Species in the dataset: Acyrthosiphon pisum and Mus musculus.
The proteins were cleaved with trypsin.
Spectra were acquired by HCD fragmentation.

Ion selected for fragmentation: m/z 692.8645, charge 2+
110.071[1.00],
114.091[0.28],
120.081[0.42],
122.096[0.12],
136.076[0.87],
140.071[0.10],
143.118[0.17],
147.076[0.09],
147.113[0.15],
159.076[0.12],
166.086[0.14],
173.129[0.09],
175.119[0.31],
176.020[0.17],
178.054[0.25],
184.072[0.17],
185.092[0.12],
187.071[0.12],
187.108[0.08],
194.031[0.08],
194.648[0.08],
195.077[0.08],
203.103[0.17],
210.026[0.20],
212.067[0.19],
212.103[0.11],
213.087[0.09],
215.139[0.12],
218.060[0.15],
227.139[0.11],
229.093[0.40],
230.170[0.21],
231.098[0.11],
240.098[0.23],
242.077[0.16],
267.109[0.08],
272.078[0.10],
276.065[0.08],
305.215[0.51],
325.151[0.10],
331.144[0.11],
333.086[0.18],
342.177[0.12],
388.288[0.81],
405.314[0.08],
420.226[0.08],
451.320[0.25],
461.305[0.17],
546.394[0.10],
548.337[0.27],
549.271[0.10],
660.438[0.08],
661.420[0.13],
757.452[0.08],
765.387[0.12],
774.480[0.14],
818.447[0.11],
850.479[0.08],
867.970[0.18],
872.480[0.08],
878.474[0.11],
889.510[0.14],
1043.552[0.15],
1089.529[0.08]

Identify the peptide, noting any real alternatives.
{"NNLK[TMTpro]DC[Carbamidomethyl]GLF": "confident, 99%"}

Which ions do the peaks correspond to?
120.081  imm. F
166.086  y1
212.067  b2-NH3
229.093  b2
305.215  cleaved tag
325.151  b3-NH3
342.177  b3
757.452  b4-NH3
774.480  b4
872.480  b5-NH3
889.510  b5
1043.552  y6
1089.529  b7-NH3

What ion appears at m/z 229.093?
You are looking at b2 at m/z 229.093, which corresponds to the first 2 residues (NN), charge 1+.

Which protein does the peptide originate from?
Guanine nucleotide-binding protein G(i) subunit alpha-1 (Gnai1, B2RSH2, Mus musculus), residues 346 to 354; number of other genes with the same peptide: 2.